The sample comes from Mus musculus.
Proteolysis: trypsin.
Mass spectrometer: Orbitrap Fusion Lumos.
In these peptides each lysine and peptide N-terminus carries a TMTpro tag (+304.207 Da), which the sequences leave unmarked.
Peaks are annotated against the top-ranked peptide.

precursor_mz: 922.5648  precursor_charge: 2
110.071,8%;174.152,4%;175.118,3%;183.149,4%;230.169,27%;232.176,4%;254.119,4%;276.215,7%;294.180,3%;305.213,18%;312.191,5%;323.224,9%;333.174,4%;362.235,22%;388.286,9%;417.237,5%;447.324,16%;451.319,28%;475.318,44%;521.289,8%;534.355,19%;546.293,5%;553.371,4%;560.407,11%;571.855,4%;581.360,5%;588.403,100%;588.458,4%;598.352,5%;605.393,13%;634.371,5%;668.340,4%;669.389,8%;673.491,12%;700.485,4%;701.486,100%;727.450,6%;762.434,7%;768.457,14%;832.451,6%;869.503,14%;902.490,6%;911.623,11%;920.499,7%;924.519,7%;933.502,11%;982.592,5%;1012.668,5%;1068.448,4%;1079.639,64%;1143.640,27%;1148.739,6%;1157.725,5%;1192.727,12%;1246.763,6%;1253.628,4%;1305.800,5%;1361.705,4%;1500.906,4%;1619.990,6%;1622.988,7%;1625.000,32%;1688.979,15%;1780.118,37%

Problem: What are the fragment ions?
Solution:
y1: 451.319
y2: 598.352
y3: 669.389
y4: 832.451
y5: 933.502
y7: 1143.640
b1: 362.235
b2: 475.318
b3: 588.403
b4: 701.486
b6: 911.623
b7: 1012.668
b9: 1246.763
y2-CH4SO: 534.355
y3-CH4SO: 605.393
y4-CH4SO: 768.457
y5-CH4SO: 869.503
y6-CH4SO: 982.592
y7-CH4SO: 1079.639
y8-CH4SO: 1192.727
y9-CH4SO: 1305.800
b8-H2O: 1157.725
a2: 447.324
a3: 560.407
a4: 673.491
internal PLT-H2O: 294.180
internal PLT: 312.191
internal PLTYA: 546.293
intact tag: 305.213

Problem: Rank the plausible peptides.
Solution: GLLLPLTYAM[+15.9949]K (0.99)

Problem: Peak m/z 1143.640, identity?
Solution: The peak at m/z 1143.640 is the ion y7, which here means the last 7 residues (PLTYAMK), charge 1+.

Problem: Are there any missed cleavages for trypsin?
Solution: No missed cleavages.

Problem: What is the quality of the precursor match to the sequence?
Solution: Theoretical m/z = 922.5642, thus error = +0.7 ppm.